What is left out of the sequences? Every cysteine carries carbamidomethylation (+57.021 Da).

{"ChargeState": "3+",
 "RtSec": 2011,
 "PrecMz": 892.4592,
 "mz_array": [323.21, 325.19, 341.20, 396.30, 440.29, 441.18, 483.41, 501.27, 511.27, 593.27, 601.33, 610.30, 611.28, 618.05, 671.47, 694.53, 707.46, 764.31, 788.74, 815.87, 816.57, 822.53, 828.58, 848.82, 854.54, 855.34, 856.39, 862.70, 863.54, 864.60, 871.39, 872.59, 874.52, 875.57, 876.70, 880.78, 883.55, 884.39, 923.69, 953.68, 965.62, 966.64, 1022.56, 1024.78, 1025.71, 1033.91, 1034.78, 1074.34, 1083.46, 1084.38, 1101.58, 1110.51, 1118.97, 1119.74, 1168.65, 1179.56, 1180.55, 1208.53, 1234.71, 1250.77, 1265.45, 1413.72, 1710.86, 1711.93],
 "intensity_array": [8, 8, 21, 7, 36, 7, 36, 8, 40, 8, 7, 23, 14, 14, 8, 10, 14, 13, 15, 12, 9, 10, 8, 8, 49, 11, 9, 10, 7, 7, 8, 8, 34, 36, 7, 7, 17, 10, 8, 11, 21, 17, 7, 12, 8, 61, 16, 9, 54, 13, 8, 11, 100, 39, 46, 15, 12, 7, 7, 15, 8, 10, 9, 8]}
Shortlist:
* DPQVAVCTNDNVKGPDGRPQPVAIK | 99%
Modifications: only the fixed ones; Chemical formula: C113H187N35O38S; Monoisotopic mass: 2674.3497 Da; Mass error: +2.3 ppm; Share of listed intensity explained: 55%; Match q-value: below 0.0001; Neutral mass: 2674.356 Da
Explained peaks:
323.21,b3-H2O
341.20,b3
440.29,b4
441.18,b4 isotope
483.41,y9++
511.27,b5
593.27,b6-NH3
610.30,b6
618.05,y12++
788.74,y15++
854.54,y24+++
871.39,b8
875.57,b17-H2O++
953.68,y18++ or b18-H2O++
965.62,y9
1024.78,y19-H2O++
1033.91,y19++
1083.46,y20++ or b10-NH3
1118.97,y21++
1208.53,b23++
1234.71,y12
1265.45,b24++
1710.86,b16
1711.93,b16 isotope

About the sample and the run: The sample originates from Cutibacterium granulosum DSM 20700. Digestion of the proteins employed trypsin. How were the spectra acquired? On Orbitrap Fusion Lumos, using CID. Fragment m/z values are accurate only to about 0.5.